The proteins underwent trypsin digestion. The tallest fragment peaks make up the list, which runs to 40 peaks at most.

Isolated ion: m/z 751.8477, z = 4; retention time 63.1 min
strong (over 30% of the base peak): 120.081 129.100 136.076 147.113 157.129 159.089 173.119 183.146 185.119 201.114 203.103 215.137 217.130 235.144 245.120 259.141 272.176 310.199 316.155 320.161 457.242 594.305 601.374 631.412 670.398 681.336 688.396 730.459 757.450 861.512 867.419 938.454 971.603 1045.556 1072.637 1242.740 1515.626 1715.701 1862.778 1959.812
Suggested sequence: KYPIVSIEDPFAEDDW[+31.9898]EAWSHFYK
Estimated confidence: fairly confident
Other possibilities: none
Monoisotopic mass: 3003.3603 Da | Matched intensity: 44% | Cleavages seen: 12 of 23 | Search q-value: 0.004 | Observed mass: 3003.362 Da | Residues the ladder does not order: K1-V5, I7-D9, A12-E13, D14-E17, F22-Y23
Ion assignments:
1715.70,y13
120.08,F immonium
681.34,y5
1959.81,y15
1045.56,b9
867.42,y6
938.45,y7
688.40,b6
136.08,Y immonium
159.09,W immonium
147.11,y1
594.31,y4
1862.78,y14
601.37,b5
670.40,b6-18
457.24,y3
1515.63,y11